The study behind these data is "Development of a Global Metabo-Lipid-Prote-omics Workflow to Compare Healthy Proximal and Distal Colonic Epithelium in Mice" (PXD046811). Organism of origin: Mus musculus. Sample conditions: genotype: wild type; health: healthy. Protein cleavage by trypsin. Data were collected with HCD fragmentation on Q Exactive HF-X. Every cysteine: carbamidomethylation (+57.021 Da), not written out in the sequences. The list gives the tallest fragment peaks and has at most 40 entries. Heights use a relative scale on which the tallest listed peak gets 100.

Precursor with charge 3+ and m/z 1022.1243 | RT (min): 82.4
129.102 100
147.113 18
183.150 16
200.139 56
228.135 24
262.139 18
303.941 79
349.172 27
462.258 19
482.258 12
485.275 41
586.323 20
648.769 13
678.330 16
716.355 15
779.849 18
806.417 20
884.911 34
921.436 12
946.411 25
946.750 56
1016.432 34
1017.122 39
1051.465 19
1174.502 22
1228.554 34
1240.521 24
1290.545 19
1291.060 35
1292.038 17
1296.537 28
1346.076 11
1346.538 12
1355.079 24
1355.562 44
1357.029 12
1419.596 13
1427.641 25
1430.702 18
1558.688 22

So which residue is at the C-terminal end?
Lysine (K)

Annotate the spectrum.
129.102 = y1-H2O, 147.113 = y1, 200.139 = a2, 228.135 = b2, 262.139 = y2, 349.172 = y3, 462.258 = y4, 485.275 = b4, 586.323 = b5, 648.769 = b11++, 678.330 = y6, 779.849 = y13++, 806.417 = y7, 884.911 = y15++, 921.436 = y8, 946.411 = b8-H2O, 1016.432 = p-NH3+++, 1051.465 = b9, 1174.502 = y20++, 1228.554 = y10, 1290.545 = y22++, 1296.537 = b11, 1346.076 = y23-H2O++, 1346.538 = y23-NH3++, 1355.079 = y23++, 1427.641 = y12, 1558.688 = y13

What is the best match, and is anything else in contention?
- NLKETMCSSMNPIMAQCFDKSELSDK [99%]

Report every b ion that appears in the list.
b2, b4, b5, b9 and b11.

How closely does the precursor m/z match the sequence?
Against the calculated m/z of 1022.1233, the error is +1.0 ppm.

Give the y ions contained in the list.
y1, y2, y3, y4, y6, y7, y8, y10, y12, y13, y15, y20, y22 and y23.